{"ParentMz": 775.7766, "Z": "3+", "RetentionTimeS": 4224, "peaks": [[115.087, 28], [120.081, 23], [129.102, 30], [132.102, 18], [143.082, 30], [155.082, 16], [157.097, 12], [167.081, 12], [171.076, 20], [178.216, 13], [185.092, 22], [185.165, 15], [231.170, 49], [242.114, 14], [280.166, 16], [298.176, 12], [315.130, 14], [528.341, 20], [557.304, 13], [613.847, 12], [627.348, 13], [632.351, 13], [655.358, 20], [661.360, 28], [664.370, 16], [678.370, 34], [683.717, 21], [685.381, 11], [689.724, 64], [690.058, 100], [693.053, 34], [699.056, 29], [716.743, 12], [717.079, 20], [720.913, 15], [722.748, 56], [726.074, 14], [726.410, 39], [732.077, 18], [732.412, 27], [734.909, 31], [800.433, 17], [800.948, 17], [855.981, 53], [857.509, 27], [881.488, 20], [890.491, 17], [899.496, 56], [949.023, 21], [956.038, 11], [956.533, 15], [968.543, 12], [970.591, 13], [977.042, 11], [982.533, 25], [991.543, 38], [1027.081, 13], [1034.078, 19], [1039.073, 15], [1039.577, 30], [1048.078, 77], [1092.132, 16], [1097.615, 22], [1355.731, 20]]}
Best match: AAGDSNLKRVTLELGGKSPSIVL [near certain, 99%]
Modifications: none | Elemental formula: C101H177N29O33 | Explained intensity: 47% | Bond coverage: 11 of 22 | Protein match: Aldehyde dehydrogenase X, mitochondrial (ALDH1B1, P30837) | Protein's organism: Homo sapiens
Labelled peaks:
ion	m/z
y1	132.102
y2	231.170
y5	528.341
y9	857.509
y10	970.591
y21++	1092.132
b2	143.082
b4	315.130
b11++	557.304
b12++	613.847
b13	1355.731
b13++	678.370
b14++	734.909
b17++	855.981
b18++	899.496
b20++	991.543
b21++	1048.078
b22++	1097.615
b18-H2O++	890.491
b20-H2O++	982.533
b21-H2O++	1039.073
b21-NH3++	1039.577
a2	115.087
internal-SP-CO	157.097
internal-SP-H2O	167.081
internal-SP	185.092
internal-PSI-H2O	280.166
internal-PSI	298.176

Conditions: This one is from Homo sapiens. Experimental condition: extract: HLA-I bound peptides (immunoprecipitation). The samples were not digested with a protease. Fragmentation by HCD; spectra measured on Orbitrap Fusion Lumos.